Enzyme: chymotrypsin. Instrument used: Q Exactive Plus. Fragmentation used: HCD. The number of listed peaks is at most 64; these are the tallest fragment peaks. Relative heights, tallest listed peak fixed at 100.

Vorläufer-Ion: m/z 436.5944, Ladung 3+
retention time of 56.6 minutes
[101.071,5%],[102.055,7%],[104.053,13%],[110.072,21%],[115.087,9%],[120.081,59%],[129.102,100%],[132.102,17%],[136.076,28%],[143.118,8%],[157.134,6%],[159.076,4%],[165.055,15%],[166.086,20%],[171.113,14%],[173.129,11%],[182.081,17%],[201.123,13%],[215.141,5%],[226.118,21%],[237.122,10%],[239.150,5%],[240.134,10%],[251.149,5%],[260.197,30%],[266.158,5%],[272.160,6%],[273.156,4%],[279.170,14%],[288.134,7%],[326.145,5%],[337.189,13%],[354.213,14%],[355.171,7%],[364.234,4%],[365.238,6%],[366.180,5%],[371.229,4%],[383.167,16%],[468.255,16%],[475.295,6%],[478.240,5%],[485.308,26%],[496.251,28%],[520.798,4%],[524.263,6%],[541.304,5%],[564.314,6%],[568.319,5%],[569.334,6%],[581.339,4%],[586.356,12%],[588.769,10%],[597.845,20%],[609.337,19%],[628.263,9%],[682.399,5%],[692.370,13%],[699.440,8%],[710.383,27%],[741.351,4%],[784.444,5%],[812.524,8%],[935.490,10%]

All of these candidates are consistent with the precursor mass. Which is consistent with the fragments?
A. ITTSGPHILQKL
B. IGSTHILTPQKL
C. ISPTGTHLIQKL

Answer: B

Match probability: 99%
Fragment matches: 132.102 y1; 260.197 y2; 485.308 y4; 586.356 y5; 699.440 y6; 812.524 y7; 475.295 y8++; 569.334 y10++; 597.845 y11++; 171.113 b2; 496.251 b5; 609.337 b6; 371.229 y3-NH3; 240.134 b3-H2O; 478.240 b5-H2O; 143.118 a2; 468.255 a5; 581.339 a6; 326.145 internal STH; 354.213 internal PQK; 364.234 internal HIL; 383.167 internal GSTH; 101.071 imm Q; 110.072 imm H